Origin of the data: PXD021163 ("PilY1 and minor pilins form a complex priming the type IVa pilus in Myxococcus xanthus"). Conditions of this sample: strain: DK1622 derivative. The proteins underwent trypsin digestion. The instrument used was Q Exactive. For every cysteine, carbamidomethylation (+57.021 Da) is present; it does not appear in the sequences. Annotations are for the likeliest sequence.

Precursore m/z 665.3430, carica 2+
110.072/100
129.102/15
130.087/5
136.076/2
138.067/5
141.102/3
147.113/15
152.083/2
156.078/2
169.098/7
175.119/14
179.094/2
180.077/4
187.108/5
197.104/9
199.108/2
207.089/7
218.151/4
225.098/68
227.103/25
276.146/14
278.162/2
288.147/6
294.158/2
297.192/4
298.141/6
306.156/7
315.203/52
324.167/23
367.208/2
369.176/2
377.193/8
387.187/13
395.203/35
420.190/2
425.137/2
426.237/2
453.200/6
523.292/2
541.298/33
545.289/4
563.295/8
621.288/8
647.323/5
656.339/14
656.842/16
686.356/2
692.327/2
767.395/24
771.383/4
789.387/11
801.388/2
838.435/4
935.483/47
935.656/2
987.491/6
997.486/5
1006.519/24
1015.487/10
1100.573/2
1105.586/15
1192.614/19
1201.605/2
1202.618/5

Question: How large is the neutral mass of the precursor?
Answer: Taking the proton mass 1.00728 off the m/z and then multiplying by 2 gives 1328.671 Da.

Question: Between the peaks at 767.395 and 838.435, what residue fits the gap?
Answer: The step is 71.040; alanine (A) has residue mass 71.037 and matches it.

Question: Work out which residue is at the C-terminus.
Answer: K (lysine).

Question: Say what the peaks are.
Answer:
147.11 y1 +K
218.15 y2 +A
315.20 y3 +P
541.30 y5 +PE
767.40 y7 +PE
838.44 y8 +A
935.48 y9 +P
1006.52 y10 +A
1105.59 y11 +V
1192.61 y12 +S
225.10 b2 +HS
324.17 b3 +V
395.20 b4 +A
563.30 b6 +PA
789.39 b8 +PE
1015.49 b10 +PE
129.10 y1-H2O
130.09 y1-NH3
297.19 y3-H2O
426.24 y4-H2O
523.29 y5-H2O
207.09 b2-H2O
306.16 b3-H2O
377.19 b4-H2O
545.29 b6-H2O
771.38 b8-H2O
997.49 b10-H2O
197.10 a2
367.21 a4
987.49 a10
656.34 p-H2O++
141.10 internal AP-CO
169.10 internal AP
187.11 internal SV
199.11 internal PE-CO
227.10 internal PE
298.14 internal APE
453.20 internal PEPE
621.29 internal PAPEPE
110.07 imm(H)
656.84 p-H2O++ M+1

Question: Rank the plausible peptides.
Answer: HSVAPAPEPEPAK (confidence 99%)

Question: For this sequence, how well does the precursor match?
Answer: The calculated m/z is 665.3435, so the error is -0.8 ppm.

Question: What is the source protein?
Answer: GYF domain-containing protein (MXAN_2752, Q1D8Q4), residues 496 to 508.

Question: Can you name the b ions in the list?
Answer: b2, b3, b4, b6, b8 and b10.